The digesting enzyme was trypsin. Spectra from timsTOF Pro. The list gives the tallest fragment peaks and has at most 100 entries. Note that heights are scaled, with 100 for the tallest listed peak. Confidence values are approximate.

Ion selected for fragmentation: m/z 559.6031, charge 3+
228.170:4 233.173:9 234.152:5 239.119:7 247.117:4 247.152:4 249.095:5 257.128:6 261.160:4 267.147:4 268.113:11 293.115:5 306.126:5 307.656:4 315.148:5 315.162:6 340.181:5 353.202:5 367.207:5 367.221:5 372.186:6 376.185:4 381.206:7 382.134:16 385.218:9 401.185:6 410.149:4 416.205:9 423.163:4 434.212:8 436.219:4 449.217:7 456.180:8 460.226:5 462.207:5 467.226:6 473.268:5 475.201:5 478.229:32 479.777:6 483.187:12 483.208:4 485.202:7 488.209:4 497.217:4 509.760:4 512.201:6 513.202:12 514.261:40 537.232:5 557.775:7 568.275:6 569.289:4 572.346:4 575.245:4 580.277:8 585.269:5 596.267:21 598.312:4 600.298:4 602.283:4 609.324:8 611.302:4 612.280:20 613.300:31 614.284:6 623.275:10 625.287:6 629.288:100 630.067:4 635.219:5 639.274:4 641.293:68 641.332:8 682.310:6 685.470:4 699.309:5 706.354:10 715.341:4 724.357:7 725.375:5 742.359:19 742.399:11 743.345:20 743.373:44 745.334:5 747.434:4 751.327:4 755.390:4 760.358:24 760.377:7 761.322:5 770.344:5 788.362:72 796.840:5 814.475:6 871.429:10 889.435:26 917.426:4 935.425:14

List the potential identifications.
#1 KGEYYFFIDEHTK (prob. 99%)

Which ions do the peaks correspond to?
y5 629.288
b6 788.362
b5 641.293
y4 514.261
b4 478.229
a5 613.300
y7 889.435
DEH internal 382.134
b7 935.425
y7-H2O 871.429
b5-H2O 623.275
y3 385.218
y6-H2O 724.357
b3 315.162
b6-H2O 770.344
EY internal 293.115
y3-H2O 367.207
y5^2+ 315.148
FI internal 261.160
b7-H2O 917.426
y7-H2O^2+ 436.219
y9^2+ 600.298
y8-H2O^2+ 509.760
FID internal 376.185

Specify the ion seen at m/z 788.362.
The peak at m/z 788.362 is b6: the first 6 residues (KGEYYF), charge 1+.

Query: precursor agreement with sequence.
The error is -0.4 ppm relative to the theoretical m/z of 559.6034.

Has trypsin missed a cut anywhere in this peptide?
The chain stayed uncut after K1, which makes 1.

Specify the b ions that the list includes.
b3, b4, b5, b6 and b7.